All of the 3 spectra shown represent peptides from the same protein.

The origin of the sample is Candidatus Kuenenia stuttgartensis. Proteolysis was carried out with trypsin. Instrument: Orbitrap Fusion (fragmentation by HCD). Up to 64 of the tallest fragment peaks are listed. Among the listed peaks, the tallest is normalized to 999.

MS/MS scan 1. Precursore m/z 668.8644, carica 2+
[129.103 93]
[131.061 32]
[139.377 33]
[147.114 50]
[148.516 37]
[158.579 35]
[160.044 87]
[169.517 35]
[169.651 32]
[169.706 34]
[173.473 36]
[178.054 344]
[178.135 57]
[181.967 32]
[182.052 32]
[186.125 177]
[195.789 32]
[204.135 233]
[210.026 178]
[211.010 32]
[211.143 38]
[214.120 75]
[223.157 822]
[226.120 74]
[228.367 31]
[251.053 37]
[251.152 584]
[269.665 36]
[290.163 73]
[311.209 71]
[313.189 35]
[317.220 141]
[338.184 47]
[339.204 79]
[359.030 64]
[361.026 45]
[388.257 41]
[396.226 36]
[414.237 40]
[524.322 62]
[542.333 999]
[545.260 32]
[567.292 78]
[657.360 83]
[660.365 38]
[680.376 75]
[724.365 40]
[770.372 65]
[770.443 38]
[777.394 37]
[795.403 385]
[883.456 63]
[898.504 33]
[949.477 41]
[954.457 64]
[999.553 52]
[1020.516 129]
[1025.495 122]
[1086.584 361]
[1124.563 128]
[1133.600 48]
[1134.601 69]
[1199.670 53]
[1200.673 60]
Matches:
  HISTQIDPGAIGK - 0.99
Annotation:
y(6): 542.333
a(2): 223.157
b(2): 251.152
b(7): 795.403
y(11): 1086.584
y(2): 204.135
y(2)-H2O: 186.125
y(3): 317.220
b(10): 1020.516
y(1)-H2O: 129.103
y(7): 657.360
int(PGAI): 339.204
b(5): 567.292
b(6): 680.376
int(PGA): 226.120
y(12) 13C: 1200.673
y(12): 1199.670
y(10): 999.553
y(1): 147.114
b(11): 1133.600
b(3): 338.184
b(9): 949.477
y(4): 388.257
y(8): 770.443
b(7)-H2O: 777.394
int(PGAIG): 396.226
y(9): 898.504

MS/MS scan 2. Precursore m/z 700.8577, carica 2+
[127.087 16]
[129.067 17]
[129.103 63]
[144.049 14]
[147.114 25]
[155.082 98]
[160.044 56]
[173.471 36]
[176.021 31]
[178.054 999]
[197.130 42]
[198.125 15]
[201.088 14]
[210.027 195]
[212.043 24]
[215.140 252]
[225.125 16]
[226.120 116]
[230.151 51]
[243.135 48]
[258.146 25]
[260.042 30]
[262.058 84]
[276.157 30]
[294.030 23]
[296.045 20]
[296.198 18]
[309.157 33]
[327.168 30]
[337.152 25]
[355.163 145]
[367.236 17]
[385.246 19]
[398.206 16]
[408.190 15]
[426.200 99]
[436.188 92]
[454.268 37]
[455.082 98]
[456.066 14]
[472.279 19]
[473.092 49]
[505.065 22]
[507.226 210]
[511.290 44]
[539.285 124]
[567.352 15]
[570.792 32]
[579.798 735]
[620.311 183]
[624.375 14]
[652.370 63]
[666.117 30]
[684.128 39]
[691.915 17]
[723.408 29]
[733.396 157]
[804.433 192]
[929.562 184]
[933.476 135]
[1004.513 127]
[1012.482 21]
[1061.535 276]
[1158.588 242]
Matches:
  EIPGAEALIAC[+57.0215]EK - 0.99
Annotation:
y(11) 2+: 579.798
y(10): 1061.535
a(2): 215.140
y(11): 1158.588
y(4): 507.226
y(7): 804.433
y(5): 620.311
y(6): 733.396
int(PGAE): 355.163
y(8): 933.476
y(9): 1004.513
int(PGAEAL): 539.285
int(PGA): 226.120
int(PGAEA): 426.200
int(PG): 155.082
y(3): 436.188
y(1)-H2O: 129.103
b(2): 243.135
y(11)-H2O 2+: 570.792
y(2): 276.157
y(2)-H2O: 258.146
y(1): 147.114
int(GA): 129.067
b(2)-H2O: 225.125
int(PG-CO): 127.087
int(AE): 201.088

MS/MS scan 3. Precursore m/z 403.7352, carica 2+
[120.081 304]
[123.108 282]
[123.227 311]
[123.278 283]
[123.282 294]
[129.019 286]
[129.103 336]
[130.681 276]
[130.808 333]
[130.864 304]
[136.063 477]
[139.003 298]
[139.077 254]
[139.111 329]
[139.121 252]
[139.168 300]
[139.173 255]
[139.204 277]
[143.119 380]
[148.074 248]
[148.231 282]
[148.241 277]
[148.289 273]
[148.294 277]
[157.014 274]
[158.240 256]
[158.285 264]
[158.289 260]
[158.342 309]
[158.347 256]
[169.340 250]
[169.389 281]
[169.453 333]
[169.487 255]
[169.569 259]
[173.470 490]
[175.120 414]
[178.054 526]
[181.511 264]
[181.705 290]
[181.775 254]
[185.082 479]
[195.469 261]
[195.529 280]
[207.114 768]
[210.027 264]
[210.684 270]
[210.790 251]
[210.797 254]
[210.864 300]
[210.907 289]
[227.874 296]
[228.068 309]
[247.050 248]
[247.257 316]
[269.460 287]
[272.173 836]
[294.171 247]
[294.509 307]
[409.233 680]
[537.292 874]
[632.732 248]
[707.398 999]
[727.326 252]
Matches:
  VGIQHPR - 0.95
Annotation:
y(6): 707.398
y(4): 537.292
y(2): 272.173
y(3): 409.233
y(1): 175.120
a(2): 129.103

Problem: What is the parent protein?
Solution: FAD:protein FMN transferase (apbE, Q1Q6M7, Kuenenia stuttgartiensis).

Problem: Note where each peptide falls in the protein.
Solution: HISTQIDPGAIGK (395-407), VGIQHPR (448-454), EIPGAEALIACEK (536-548).

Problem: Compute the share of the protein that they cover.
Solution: 6%, that is 33 of 583 residues.